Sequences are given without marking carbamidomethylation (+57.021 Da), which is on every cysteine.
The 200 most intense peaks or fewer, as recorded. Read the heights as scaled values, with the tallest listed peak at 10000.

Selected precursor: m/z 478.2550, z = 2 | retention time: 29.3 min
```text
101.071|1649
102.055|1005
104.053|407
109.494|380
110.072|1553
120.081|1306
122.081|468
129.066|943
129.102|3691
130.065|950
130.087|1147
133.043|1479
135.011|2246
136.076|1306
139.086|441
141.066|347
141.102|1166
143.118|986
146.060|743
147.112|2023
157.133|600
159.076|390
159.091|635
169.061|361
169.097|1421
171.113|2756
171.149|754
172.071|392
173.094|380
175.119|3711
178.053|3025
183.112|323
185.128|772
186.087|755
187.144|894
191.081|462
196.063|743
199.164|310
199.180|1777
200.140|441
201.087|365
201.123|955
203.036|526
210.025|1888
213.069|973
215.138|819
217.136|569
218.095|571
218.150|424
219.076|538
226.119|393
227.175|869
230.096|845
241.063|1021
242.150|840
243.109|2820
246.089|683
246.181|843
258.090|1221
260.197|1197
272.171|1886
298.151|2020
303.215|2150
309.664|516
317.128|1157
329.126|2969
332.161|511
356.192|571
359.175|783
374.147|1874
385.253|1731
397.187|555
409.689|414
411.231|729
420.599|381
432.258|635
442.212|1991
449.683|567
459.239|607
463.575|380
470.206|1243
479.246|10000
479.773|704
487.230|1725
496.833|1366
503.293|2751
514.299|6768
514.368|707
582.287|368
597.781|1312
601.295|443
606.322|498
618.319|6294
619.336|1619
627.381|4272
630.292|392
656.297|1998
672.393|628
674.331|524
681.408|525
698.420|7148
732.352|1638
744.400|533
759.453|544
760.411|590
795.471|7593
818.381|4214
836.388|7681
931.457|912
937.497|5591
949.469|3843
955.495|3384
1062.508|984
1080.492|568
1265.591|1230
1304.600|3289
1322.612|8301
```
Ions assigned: 175.12 (y1) | 272.17 (y2) | 385.25 (y3) | 514.30 (y4) | 627.38 (y5) | 698.42 (y6) | 795.47 (y7) | 258.09 (b2) | 329.13 (b3) | 442.21 (b4) | 133.04 (a1) | 230.10 (a2) | 102.06 (immonium E)
Top candidate: CPAIEIPR (prob. 99%)
PTMs: only the fixed ones
Monoisotopic mass: 954.4957 Da
Backbone bonds with an ion: 7 of 7
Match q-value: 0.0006
Measured neutral mass: 954.495 Da
Order not fixed by the main ion series: none

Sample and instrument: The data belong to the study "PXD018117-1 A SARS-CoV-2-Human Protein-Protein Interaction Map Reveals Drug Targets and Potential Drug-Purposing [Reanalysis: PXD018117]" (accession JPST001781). Digested with trypsin. Recorded on Q Exactive Plus.